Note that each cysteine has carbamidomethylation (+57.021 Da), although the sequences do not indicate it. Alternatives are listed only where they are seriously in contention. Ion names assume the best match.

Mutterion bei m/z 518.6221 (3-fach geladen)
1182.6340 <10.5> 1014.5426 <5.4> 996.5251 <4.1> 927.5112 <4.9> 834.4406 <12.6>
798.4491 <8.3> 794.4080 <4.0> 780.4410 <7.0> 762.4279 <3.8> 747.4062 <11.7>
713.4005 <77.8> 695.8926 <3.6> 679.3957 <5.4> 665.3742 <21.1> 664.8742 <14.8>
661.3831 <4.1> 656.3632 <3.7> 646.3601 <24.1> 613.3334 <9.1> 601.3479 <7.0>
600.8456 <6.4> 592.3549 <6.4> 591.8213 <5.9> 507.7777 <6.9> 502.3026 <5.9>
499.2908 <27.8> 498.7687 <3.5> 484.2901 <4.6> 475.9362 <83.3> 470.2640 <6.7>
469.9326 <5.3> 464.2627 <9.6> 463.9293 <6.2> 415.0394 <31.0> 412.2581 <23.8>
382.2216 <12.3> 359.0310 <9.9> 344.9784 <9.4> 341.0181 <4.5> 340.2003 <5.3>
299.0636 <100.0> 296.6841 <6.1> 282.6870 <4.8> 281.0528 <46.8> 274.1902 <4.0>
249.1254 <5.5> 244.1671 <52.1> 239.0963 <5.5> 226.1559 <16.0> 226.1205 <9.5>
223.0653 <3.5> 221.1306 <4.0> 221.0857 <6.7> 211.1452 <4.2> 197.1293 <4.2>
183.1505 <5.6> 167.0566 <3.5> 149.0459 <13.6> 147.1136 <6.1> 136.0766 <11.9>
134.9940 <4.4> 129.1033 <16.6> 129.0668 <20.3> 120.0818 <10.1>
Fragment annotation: 147.1136 y1 +K, 244.1671 y2 +P, 412.2581 y4 +PA, 499.2908 y5 +S, 646.3601 y6 +F, 747.4062 y7 +T, 834.4406 y8 +S, 600.8456 y11++ +RPL, 664.8742 y12++ +Q, 713.4005 y13++ +P, 475.9362 y13+++, 129.0668 b2 +GA, 226.1205 b3 +P, 129.1033 y1-H2O, 226.1559 y2-H2O, 656.3632 y12-NH3++, 382.2216 internal PQR, 679.3957 internal PQRPLS, 120.0818 F immonium, 601.3479 y11++ iso1, 665.3742 y12++ iso1
Possible identities:
* GAPQRPLSTFSPAPK (almost certain)
Modified residues: none; Error: +5.3 ppm; Explained intensity: 52%; Bond coverage: 10 of 14; Protein: Transcription factor 19 (TCF19, Q9Y242); Position in protein: 157-171

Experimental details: Species: Homo sapiens. Peptide fragmentation: HCD.